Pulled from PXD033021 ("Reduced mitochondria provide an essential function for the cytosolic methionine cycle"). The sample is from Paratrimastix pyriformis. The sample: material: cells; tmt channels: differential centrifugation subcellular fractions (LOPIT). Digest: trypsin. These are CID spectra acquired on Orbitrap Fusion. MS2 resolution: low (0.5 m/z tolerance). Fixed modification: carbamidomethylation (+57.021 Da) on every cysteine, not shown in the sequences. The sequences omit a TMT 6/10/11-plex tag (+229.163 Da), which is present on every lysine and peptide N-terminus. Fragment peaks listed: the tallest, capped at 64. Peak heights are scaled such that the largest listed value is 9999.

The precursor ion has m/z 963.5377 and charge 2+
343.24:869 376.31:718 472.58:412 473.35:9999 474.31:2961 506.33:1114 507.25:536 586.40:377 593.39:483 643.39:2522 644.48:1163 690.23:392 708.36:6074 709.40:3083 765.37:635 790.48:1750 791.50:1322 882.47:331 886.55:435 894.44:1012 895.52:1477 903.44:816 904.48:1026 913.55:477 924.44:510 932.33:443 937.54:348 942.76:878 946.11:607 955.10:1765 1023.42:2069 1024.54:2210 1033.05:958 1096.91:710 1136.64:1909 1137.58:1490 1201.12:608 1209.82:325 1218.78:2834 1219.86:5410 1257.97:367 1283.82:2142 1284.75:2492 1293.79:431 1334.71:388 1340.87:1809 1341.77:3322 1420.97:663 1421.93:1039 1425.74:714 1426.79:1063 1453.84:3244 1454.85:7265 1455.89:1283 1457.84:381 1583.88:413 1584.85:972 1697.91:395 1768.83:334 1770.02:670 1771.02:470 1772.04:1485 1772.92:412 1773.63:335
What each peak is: {"376.31": "y1", "473.35": "y2", "586.40": "y3", "643.39": "y4", "790.48": "y5", "903.44": "y6", "1218.78": "y9", "1583.88": "y12", "343.24": "b1", "506.33": "b2", "593.39": "b3", "708.36": "b4", "765.37": "b5", "894.44": "b6", "1023.42": "b7", "1136.64": "b8", "1283.82": "b9", "1340.87": "b10", "1453.84": "b11", "886.55": "y6-NH3", "690.23": "b4-H2O", "1425.74": "a11", "474.31": "y2 M+1", "644.48": "y4 M+1", "709.40": "b4 M+1", "1137.58": "b8 M+1"}
Likeliest peptide: LYSDGEELFGLPK (99%)
Theoretical neutral mass: 1925.0552 Da | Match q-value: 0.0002 | Source protein: Dynein heavy chain 8 (PAPYR_5947, A0ABQ8ULL9) | Protein positions: 831-843 | Taxon: Paratrimastix pyriformis | Order not shown by the fragments: none